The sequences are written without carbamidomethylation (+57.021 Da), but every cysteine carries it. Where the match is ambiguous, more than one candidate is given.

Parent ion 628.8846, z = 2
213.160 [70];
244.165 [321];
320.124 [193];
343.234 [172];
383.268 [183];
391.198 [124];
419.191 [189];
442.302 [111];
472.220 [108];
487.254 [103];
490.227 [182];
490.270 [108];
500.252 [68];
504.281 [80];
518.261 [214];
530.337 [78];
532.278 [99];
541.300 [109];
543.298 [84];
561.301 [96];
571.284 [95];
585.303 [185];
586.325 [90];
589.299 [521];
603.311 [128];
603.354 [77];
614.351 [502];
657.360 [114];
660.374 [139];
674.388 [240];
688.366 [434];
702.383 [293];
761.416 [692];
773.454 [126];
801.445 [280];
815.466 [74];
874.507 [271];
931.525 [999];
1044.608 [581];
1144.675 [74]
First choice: IVIGLFGDVVPK
Match probability: 99%
Modifications: none
Chemical formula: C61H101N13O15
Precursor error: +0.5 ppm
Share of listed intensity explained: 51%
Measured neutral mass: 1255.755 Da
Residues whose order the peaks leave open: I1-V2, G7-D8, P11-K12
Annotation:
213.160 [70] b(2)+;
244.165 [321] y(2)+;
320.124 [193] internal-FGD;
343.234 [172] y(3)+;
383.268 [183] b(4)+;
391.198 [124] unassigned;
419.191 [189] internal-FGDV;
442.302 [111] y(4)+;
472.220 [108] unassigned;
487.254 [103] unassigned;
490.227 [182] unassigned;
490.270 [108] unassigned;
500.252 [68] unassigned;
504.281 [80] unassigned;
518.261 [214] unassigned;
530.337 [78] unassigned;
532.278 [99] unassigned;
541.300 [109] unassigned;
543.298 [84] unassigned;
561.301 [96] unassigned;
571.284 [95] unassigned;
585.303 [185] unassigned;
586.325 [90] unassigned;
589.299 [521] unassigned;
603.311 [128] unassigned;
603.354 [77] unassigned;
614.351 [502] y(6)+;
657.360 [114] unassigned;
660.374 [139] unassigned;
674.388 [240] unassigned;
688.366 [434] unassigned;
702.383 [293] unassigned;
761.416 [692] y(7)+;
773.454 [126] unassigned;
801.445 [280] unassigned;
815.466 [74] b(8)+;
874.507 [271] y(8)+;
931.525 [999] y(9)+;
1044.608 [581] y(10)+;
1144.675 [74] unassigned

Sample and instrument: Source organism: Adineta vaga. Conditions of this sample: material: whole animal soluble protein extract. The protease used was trypsin. Instrument of acquisition: timsTOF Pro.